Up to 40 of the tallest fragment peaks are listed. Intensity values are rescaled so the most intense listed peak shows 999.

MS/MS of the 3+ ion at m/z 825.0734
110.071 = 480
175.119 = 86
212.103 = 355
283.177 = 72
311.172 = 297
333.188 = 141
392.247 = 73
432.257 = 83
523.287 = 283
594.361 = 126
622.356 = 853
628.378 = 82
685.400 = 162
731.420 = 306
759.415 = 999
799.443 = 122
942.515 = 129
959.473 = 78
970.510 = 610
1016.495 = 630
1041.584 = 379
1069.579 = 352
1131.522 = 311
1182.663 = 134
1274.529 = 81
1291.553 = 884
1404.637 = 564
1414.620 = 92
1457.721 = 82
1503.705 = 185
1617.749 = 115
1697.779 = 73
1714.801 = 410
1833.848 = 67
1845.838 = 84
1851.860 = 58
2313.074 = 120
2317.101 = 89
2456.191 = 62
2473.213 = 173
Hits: {"[TMTpro]-SMVHPNVIC[Carbamidomethyl]DGC[Carbamidomethyl]NGPVVGTR": "firm, 99%"}
Theoretical neutral mass: 2472.1997 Da
Precursor mass error: -0.5 ppm
Backbone bonds with an ion: 17 of 19
Taxon: Rattus norvegicus
Residues whose order the peaks leave open: P15-V16, G18-T19
Annotation: 110.071 (H immonium); 175.119 (y1); 212.103 (int PN); 311.172 (int PNV); 333.188 (y3); 392.247 (b1); 432.257 (y4); 523.287 (b2); 594.361 (a3); 622.356 (b3); 628.378 (y6); 685.400 (y7); 731.420 (a4); 759.415 (b4); 799.443 (y8); 942.515 (a6); 959.473 (y9); 970.510 (b6); 1016.495 (y10); 1041.584 (a7); 1069.579 (b7); 1131.522 (y11); 1182.663 (b8); 1274.529 (y12-NH3); 1291.553 (y12); 1404.637 (y13); 1457.721 (b10); 1503.705 (y14); 1617.749 (y15); 1697.779 (y16-NH3); 1714.801 (y16); 1833.848 (y17-H2O); 1845.838 (b14); 1851.860 (y17); 2473.213 (p)

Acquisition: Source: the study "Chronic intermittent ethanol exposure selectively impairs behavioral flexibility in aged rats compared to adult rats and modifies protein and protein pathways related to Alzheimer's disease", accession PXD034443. The sample material stems from Rattus norvegicus. Sample details: material: hippocampus; time: young adult (8 weeks old at start); tmt mix: ethanol gavage and water gavage rats; fraction: 1. Proteolysis was carried out with trypsin. Measurements were performed with Q Exactive HF as the instrument.